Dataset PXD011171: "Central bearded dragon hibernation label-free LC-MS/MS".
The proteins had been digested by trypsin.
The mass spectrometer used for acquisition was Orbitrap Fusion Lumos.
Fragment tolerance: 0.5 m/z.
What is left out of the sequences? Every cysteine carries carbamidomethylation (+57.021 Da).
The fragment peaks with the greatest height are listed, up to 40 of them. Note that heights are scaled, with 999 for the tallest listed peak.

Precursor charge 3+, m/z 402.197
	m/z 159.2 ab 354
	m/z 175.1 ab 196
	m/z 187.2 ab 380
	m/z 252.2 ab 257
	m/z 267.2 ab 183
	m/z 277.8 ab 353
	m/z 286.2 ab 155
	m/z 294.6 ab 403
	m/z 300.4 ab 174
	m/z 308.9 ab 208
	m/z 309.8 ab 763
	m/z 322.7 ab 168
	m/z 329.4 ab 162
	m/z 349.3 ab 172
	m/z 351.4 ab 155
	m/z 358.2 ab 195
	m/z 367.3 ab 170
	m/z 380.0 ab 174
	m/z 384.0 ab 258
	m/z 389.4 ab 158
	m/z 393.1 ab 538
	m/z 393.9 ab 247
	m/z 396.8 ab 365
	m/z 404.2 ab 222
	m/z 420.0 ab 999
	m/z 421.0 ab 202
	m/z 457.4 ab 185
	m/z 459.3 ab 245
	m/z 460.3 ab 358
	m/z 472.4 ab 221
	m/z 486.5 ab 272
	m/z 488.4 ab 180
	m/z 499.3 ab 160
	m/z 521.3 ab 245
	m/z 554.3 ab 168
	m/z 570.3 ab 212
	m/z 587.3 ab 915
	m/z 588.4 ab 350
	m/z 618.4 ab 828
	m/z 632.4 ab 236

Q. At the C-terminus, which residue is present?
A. Residue: lysine (K).

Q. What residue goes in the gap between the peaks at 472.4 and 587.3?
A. That is a gap of 114.9, so it matches aspartate (D) (residue mass 115.0).

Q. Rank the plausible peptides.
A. HNGYDPKVM[Oxidation]K (99%)

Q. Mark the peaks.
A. 587.3: b5 | 618.4: y5 | 309.8: y5^2 | 393.1: y3 | 294.6: b5^2 | 588.4: b5+i | 252.2: b2 | 521.3: y4 | 472.4: b4 | 367.3: y6^2

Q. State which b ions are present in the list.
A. b2, b4 and b5.

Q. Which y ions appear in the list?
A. y3, y4, y5 and y6.

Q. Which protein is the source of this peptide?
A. Creatine kinase S-type, mitochondrial (CKMT2, A0A6J0TID5), residues 131 to 140.

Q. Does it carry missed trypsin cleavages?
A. Yes; the enzyme missed 1, after K7.